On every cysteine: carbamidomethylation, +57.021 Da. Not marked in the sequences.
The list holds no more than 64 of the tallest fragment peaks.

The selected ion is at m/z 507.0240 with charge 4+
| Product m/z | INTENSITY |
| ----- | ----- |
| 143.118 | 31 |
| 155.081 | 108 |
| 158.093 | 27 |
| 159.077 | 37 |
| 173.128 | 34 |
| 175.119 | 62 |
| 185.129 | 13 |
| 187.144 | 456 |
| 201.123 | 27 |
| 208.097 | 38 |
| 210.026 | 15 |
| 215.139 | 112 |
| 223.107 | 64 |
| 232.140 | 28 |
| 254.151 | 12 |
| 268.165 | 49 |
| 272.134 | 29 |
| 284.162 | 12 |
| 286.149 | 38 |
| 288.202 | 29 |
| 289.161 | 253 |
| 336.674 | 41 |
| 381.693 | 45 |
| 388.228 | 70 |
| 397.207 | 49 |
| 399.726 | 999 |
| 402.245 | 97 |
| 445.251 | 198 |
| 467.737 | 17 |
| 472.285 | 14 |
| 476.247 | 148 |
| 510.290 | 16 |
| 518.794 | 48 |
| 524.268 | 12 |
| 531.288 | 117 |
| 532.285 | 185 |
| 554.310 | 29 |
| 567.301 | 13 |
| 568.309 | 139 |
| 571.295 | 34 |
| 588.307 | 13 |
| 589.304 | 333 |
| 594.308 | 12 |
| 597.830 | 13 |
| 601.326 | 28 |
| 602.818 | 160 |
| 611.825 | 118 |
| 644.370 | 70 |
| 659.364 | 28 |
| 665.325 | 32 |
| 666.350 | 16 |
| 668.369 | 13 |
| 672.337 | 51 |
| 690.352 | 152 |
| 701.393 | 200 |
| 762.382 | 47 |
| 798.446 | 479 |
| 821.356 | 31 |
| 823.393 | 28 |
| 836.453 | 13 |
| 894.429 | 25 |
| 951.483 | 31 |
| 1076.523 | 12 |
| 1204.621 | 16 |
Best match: KLASEHGIDLASLTGSGVGGR
Estimated confidence: firm
Modifications: none | Mass error: +0.9 ppm | Bonds covered: 12 of 20 | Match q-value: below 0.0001 | From protein: Dihydrolipoamide acetyltransferase component of pyruvate dehydrogenase complex (RAM_11045, A0A9R0NU52) | Location: 287-307 | Species: Amycolatopsis mediterranei | Observed mass: 2024.067 Da | Stretches of unproven order: K1-H6, G7-D9, L10-A11
Interpreted peaks: 175.119 y1, 232.140 y2, 289.161 y3, 388.228 y4, 445.251 y5, 532.285 y6, 589.304 y7, 690.352 y8, 666.350 b6, 951.483 b9, 476.247 b9++, 568.309 b11++, 611.825 b12++, 668.369 b13++, 158.093 y1-NH3, 272.134 y3-NH3, 571.295 y7-H2O, 286.149 y7-H2O++, 672.337 y8-H2O, 336.674 y8-H2O++, 467.737 b9-NH3++, 1204.621 b12-H2O, 602.818 b12-H2O++, 659.364 b13-H2O++
Another precursor seems to contribute: TLPGLELGGR (2+, m/z 506.79): 215.139 b2, 402.245 y4, 531.288 y5, 644.370 y6, 701.393 y7, 798.446 y8

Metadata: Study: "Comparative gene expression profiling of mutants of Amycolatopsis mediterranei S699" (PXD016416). The sample was prepared from Amycolatopsis mediterranei S699. Sample conditions: material: cells. The sample was digested using trypsin. Mass spectrometer used: Q Exactive.